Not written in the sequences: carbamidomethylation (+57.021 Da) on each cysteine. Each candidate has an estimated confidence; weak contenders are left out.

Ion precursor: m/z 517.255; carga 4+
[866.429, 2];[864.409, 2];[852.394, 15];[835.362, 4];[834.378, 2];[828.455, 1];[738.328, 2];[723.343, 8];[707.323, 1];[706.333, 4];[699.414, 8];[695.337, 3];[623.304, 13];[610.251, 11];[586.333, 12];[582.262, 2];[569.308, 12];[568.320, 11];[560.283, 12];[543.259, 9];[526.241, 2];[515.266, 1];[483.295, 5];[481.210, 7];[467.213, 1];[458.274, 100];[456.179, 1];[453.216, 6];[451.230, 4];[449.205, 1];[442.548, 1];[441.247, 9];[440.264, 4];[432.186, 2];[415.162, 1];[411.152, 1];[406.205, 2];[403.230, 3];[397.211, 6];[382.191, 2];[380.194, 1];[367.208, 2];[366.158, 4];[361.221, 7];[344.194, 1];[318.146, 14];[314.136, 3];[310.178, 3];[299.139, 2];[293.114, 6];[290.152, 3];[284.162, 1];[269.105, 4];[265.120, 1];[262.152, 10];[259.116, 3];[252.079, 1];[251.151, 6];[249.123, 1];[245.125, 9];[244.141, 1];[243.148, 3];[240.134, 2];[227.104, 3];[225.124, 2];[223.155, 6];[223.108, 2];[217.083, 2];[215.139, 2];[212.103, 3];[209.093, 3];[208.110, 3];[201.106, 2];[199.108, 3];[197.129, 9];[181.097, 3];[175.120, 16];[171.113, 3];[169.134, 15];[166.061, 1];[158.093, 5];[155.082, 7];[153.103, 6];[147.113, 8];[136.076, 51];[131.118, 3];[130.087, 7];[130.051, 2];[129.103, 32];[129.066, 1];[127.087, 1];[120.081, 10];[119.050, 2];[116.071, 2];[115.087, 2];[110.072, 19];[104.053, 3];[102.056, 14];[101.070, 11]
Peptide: TPMHLSEFEKKDPESYK
Probability: 0.99
Close rivals: none in contention
PTMs: none; Chemical formula: C92H140N22O30S; Monoisotopic mass: 2064.9826 Da; Bond coverage: 8 of 16; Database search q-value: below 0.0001; From protein: Pyruvate, phosphate dikinase (ppdK, A0A0B7GVS2); Residues: 302-318; Observed mass: 2064.991 Da
Identified fragments:
102.056,immonium E
104.053,immonium M
110.072,immonium H
120.081,immonium F
129.103,y1-H2O
130.087,y1-NH3
136.076,immonium Y
147.113,y1
171.113,a2
181.097,b2-H2O
199.108,b2
310.178,y2
314.136,int(PES)
366.158,int(PMH)
382.191,int(MHL)
397.211,y3
449.205,b4-H2O
467.213,b4
623.304,y5
738.328,y6
866.429,y7

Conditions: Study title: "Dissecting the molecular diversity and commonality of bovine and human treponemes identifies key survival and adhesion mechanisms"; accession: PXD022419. Sample conditions: material: cell pellet. The proteins underwent trypsin digestion. Mass spectrometer: Q Exactive.